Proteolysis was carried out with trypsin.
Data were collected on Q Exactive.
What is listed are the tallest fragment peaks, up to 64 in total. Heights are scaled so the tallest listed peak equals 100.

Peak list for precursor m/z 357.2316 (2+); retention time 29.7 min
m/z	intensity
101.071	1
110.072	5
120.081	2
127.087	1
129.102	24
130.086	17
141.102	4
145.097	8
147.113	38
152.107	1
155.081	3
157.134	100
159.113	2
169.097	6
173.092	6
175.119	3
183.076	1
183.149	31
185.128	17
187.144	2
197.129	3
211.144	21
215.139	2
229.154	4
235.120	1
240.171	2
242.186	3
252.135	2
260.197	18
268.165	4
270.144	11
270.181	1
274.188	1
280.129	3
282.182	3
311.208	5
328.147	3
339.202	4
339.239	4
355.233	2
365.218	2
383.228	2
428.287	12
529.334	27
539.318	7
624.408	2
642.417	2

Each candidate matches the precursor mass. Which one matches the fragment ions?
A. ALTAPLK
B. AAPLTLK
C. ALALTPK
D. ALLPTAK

A fits best. Matched ions (b and y): 6 for A, 3 for B, 4 for C and 4 for D.

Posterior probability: 0.95
Peak assignments:
- 129.102: y1-18
- 130.086: y1-17
- 141.102: int. AP-28
- 145.097: int. TA-28
- 147.113: y1
- 155.081: int. TA-18
- 157.134: a2
- 169.097: int. AP
- 173.092: int. TA
- 183.149: int. PL-28
- 185.128: b2
- 187.144: int. LT-28
- 197.129: int. LT-18
- 211.144: int. PL
- 215.139: int. LT
- 242.186: y2-18
- 252.135: int. TAP-18
- 260.197: y2
- 268.165: b3-18
- 270.144: int. TAP
- 282.182: int. APL
- 339.202: b4-18
- 339.239: y3-18
- 383.228: int. LTAP
- 428.287: y4
- 529.334: y5
- 624.408: y6-18
- 642.417: y6